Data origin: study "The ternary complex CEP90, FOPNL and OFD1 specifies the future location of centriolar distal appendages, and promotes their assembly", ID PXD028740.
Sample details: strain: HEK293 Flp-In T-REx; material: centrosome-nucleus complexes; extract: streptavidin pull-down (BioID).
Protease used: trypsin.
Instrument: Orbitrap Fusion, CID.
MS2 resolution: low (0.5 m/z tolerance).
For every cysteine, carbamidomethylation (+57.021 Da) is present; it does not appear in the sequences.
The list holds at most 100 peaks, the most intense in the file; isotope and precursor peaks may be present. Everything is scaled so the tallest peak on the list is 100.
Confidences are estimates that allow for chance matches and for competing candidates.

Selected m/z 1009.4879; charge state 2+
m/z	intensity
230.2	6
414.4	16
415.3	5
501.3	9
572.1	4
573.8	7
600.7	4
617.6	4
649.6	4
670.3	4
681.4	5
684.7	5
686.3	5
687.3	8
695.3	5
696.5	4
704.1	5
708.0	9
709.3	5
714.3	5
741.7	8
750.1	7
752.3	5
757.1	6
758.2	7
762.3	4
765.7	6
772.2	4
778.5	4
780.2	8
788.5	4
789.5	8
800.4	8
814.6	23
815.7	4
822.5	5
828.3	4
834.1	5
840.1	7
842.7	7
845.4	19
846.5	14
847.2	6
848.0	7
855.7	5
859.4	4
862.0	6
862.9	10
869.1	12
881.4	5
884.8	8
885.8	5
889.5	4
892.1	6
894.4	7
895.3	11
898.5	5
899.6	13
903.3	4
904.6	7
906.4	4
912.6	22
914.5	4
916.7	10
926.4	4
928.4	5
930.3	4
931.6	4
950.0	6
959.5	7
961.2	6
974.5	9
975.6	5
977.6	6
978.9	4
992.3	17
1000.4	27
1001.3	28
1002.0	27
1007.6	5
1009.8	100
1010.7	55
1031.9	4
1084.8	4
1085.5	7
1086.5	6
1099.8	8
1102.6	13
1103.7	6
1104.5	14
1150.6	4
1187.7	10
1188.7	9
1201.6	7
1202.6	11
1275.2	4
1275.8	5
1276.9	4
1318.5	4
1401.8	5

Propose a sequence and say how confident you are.
TQSGENSLVQEGSEASPIGK
How sure: 0.99
Competing matches: n/a

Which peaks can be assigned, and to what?
414.4 y4+
501.3 y5+
788.5 y8+
845.4 y9+
974.5 y10+
1102.6 y11+
1201.6 y12+
1401.8 y14+
895.3 y18++
230.2 b2+
704.1 b7+
916.7 b9+
1085.5 y11-NH3+
686.3 b7-H2O+
687.3 b7-NH3+
800.4 b8-NH3+
898.5 b9-H2O+
899.6 b9-NH3+
789.5 a8+
1000.4 precursor-H2O++
415.3 y4+ iso1
975.6 y10+ iso1
1103.7 y11+ iso1